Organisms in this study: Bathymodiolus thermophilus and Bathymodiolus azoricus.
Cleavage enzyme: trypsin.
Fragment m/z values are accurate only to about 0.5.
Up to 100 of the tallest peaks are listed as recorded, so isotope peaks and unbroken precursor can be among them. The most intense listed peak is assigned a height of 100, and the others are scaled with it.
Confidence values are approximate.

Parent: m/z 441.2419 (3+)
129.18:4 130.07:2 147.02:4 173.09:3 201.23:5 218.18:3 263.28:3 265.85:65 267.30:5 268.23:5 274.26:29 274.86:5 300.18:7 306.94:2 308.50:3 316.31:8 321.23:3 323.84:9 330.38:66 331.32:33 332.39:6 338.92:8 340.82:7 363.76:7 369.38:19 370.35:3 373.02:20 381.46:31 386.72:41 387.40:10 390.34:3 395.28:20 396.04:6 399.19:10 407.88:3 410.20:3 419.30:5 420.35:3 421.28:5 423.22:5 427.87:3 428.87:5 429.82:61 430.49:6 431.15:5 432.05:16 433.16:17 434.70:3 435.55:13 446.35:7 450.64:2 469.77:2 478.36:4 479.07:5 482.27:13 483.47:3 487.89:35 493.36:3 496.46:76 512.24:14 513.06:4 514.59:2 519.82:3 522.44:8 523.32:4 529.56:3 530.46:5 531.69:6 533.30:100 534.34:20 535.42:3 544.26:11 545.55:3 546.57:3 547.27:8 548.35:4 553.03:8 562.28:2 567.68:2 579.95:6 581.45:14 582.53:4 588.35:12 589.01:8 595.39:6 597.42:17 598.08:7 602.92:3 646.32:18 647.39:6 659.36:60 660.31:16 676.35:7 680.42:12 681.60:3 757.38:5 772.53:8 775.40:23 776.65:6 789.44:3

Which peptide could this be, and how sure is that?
{"KRFDEISDLAK": "very high, 99%"}

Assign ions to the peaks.
147.02 y(1) | 218.18 y(2) | 274.26 b(4) 2+ | 323.84 y(6) 2+ | 395.28 b(6) 2+ | 429.82 b(7)-H2O 2+ | 435.55 precursor-H2O 3+ | 496.46 b(8) 2+ | 533.30 y(5) | 534.34 y(5) iso1 | 544.26 b(9)-NH3 2+ or b(9)-H2O 2+ | 547.27 b(4) | 548.35 b(4) iso1 | 553.03 b(9) 2+ | 588.35 b(10) 2+ or y(10)-H2O 2+ | 597.42 y(10) 2+ | 646.32 y(6) | 647.39 y(6) iso1 | 676.35 b(5) | 775.40 y(7) | 789.44 b(6)